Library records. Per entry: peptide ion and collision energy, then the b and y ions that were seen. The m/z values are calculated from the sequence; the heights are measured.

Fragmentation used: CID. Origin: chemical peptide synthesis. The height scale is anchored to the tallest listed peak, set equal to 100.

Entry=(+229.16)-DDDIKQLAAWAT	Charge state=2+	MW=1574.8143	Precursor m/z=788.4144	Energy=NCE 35
Ion m/z	rel. int.	Ion
345.1971	7	b1
519.2562	2	y5
529.2900	2	b7^2
558.8060	4	y10^2
564.8085	5	b8^2
600.3271	9	b9^2
616.3195	7	y11^2
688.3351	4	b4
693.3668	76	b10^2
728.8853	100	b11^2
760.3988	24	y7
816.4301	5	b5
944.4886	5	b6
1057.5728	9	b7
1128.6099	9	b8
1199.6470	16	b9
END

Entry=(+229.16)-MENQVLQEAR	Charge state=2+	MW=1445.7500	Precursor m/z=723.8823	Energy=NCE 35
Ion m/z	rel. int.	Ion
246.1561	29	y2
358.2085	4	y6^2
361.2107	29	b1
375.1987	12	y3
490.2533	71	b2
503.2572	17	y4
543.7805	21	y9^2
604.2962	29	b3
616.3413	46	y5
732.3548	54	b4
831.4232	100	b5
843.4683	29	y7
944.5073	79	b6
957.5112	88	y8
1072.5658	46	b7
1086.5538	54	y9
1201.6084	62	b8
1272.6455	67	b9
END

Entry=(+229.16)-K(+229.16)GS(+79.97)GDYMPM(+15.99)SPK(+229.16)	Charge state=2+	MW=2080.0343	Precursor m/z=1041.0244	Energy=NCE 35
Ion m/z	rel. int.	Ion
376.2757	10	y1
473.3285	42	y2
560.3605	14	y3
587.4281	15	b1
644.4496	5	b2
707.3959	2	y4
804.4487	63	y5
811.4479	2	b3
853.3902	4	b11^2
868.4694	3	b4
935.4892	13	y6
983.4963	100	b5
1098.5525	56	y7
1146.5597	10	b6
1213.5795	2	y8
1270.6010	26	y9
1277.6001	40	b7
1437.5992	1	y10
1494.6207	2	y11
1521.6884	4	b9
1608.7203	2	b10
1705.7731	1	b11
END

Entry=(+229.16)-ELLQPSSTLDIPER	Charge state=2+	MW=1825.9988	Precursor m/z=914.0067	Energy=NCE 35
Ion m/z	rel. int.	Ion
359.2128	15	b1
401.2143	13	y3
472.2969	23	b2
514.2984	100	y4
557.7906	4	y10^2
585.3809	30	b3
629.3253	3	y5
713.4395	76	b4
742.4094	2	y6
810.4922	1	b5
843.4570	3	y7
897.5243	3	b6
930.4891	2	y8
984.5563	2	b7
1017.5211	3	y9
1085.6040	3	b8
1114.5739	78	y10
1198.6881	2	b9
1242.6324	16	y11
1313.7150	100	b10
1355.7166	13	y12
1426.7991	17	b11
1468.8005	12	y13
1652.8944	5	b13
END

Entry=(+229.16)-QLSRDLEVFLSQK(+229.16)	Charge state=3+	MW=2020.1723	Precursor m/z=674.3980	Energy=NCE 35
Ion m/z	rel. int.	Ion
296.1868	2	y3^2
352.7289	1	y4^2
358.2288	16	b1
376.2757	33	y1
415.2401	47	b5^2
471.3128	11	b2
471.7821	7	b6^2
504.3343	27	y2
536.3034	56	b7^2
540.3185	2	y7^2
558.3448	5	b3
585.8376	58	b8^2
591.3663	100	y3
654.3741	6	y9^2
659.3718	61	b9^2
704.4504	38	y4
714.4460	2	b4
715.9139	80	b10^2
732.4246	3	y10^2
759.4299	29	b11^2
775.9406	8	y11^2
823.4592	20	b12^2
829.4730	5	b5
832.4827	31	y12^2
851.5188	30	y5
942.5570	2	b6
950.5872	18	y6
1071.5996	10	b7
1079.6299	3	y7
1170.6680	11	b8
1192.7139	10	y8
1307.7408	2	y9
1317.7365	8	b9
1430.8204	4	b10
END

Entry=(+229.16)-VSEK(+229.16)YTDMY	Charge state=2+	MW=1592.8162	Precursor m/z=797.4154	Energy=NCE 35
Ion m/z	rel. int.	Ion
329.2386	3	b1
451.7892	2	b4^2
533.3209	3	b5^2
545.3132	3	b3
583.8447	4	b6^2
641.3582	100	b7^2
706.8784	13	b8^2
1049.5175	3	y6
1265.5922	5	y8
END

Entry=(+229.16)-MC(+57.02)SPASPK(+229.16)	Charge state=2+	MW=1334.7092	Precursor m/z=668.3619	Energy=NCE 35
Ion m/z	rel. int.	Ion
361.2107	23	b1
364.7289	1	y5^2
376.2757	20	y1
473.3285	100	y2
488.2602	1	y7^2
521.2413	36	b2
560.3605	24	y3
608.2734	57	b3
631.3976	9	y4
705.3261	1	b4
728.4504	71	y5
776.3632	23	b5
815.4824	28	y6
863.3953	55	b6
960.4481	2	b7
975.5131	34	y7
END

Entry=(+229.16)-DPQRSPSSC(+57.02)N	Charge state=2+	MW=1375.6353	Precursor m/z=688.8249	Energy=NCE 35
Ion m/z	rel. int.	Ion
293.0914	1	y2
345.1971	100	b1
380.1234	1	y3
407.2245	2	b5^2
442.2499	1	b2
455.7508	1	b6^2
499.2668	3	b7^2
516.7300	2	y9^2
542.7828	3	b8^2
564.2083	8	y5
570.3085	5	b3
622.7982	23	b9^2
651.2403	7	y6
726.4096	7	b4
807.3414	2	y7
813.4417	5	b5
997.5264	3	b7
1032.4528	91	y9
END

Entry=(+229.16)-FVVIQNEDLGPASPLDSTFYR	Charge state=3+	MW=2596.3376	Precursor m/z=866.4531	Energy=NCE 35
Ion m/z	rel. int.	Ion
338.1823	5	y2
377.2386	10	b1
394.6823	2	y6^2
451.2243	11	y7^2
476.3070	10	b2
485.2507	8	y3
499.7507	5	y8^2
543.2667	10	y9^2
575.3754	15	b3
578.7853	8	y10^2
586.2984	10	y4
627.3117	40	y11^2
655.8224	19	y12^2
673.3304	27	y5
688.4595	19	b4
712.3644	13	y13^2
769.8779	15	y14^2
788.3574	16	y6
816.5181	24	b5
834.3992	100	y15^2
891.4207	5	y16^2
901.4414	6	y7
930.5610	8	b6
998.4942	52	y8
1011.9920	11	y18^2
1059.6036	15	b7
1061.5262	15	y19^2
1085.5262	29	y9
1111.0604	19	y20^2
1156.5634	3	y10
1174.6306	21	b8
1253.6161	16	y11
1287.7146	21	b9
1310.6376	13	y12
1344.7361	21	b10
1512.8259	3	b12
1696.9108	2	b14
END

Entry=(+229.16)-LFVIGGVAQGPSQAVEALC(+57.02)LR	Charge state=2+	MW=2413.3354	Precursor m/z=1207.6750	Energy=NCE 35
Ion m/z	rel. int.	Ion
343.2543	5	b1
448.2337	9	y3
490.3227	46	b2
561.3177	17	y4
589.3911	58	b3
632.3549	22	y5
702.4752	54	b4
714.8668	1	y13^2
759.4966	25	b5
761.3975	19	y6
816.5181	39	b6
860.4658	13	y7
913.4831	2	y18^2
915.5865	67	b7
931.5030	15	y8
963.0173	1	y19^2
986.6236	49	b8
1036.5515	1	y20^2
1059.5615	4	y9
1114.6823	52	b9
1146.5936	4	y10
1171.7036	21	b10
1243.6464	40	y11
1300.6678	85	y12
1355.7885	5	b12
1428.7263	30	y13
1483.8470	10	b13
1499.7634	84	y14
1554.8842	9	b14
1598.8319	14	y15
1653.9525	13	b15
1655.8534	30	y16
1712.8749	100	y17
1782.9951	13	b16
1825.9589	45	y18
1854.0322	5	b17
1925.0273	16	y19
1967.1163	7	b18
END

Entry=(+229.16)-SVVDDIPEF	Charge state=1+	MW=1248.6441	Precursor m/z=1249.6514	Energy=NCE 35
Ion m/z	rel. int.	Ion
416.2707	3	b2
515.3391	4	b3
630.3660	21	b4
745.3929	100	b5
858.4770	93	b6
955.5298	3	b7
1084.5724	21	b8
END

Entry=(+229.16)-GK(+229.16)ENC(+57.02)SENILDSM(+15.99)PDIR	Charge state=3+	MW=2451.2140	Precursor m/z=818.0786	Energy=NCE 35
Ion m/z	rel. int.	Ion
288.2030	54	y2
387.2497	4	b3^2
444.2712	4	b4^2
500.2827	4	y4
524.2865	4	b5^2
567.8025	8	b6^2
632.3238	15	b7^2
689.3453	65	b8^2
734.3502	31	y6
745.8873	38	b9^2
773.4922	4	b3
802.4293	27	b10^2
849.3771	8	y7
859.9428	96	b11^2
903.4588	23	b12^2
962.4612	15	y8
976.9765	19	b13^2
1075.5452	4	y9
1083.0164	100	b15^2
1139.5585	8	b16^2
END

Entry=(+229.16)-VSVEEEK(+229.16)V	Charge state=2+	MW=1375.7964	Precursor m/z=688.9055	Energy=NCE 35
Ion m/z	rel. int.	Ion
329.2386	38	b1
416.2707	26	b2
475.3441	47	y2
515.3391	22	b3
524.7898	1	y7^2
604.3867	35	y3
630.3660	87	b7^2
644.3817	48	b4
733.4293	39	y4
773.4243	32	b5
862.4719	41	y5
902.4669	37	b6
961.5403	22	y6
1048.5724	100	y7
END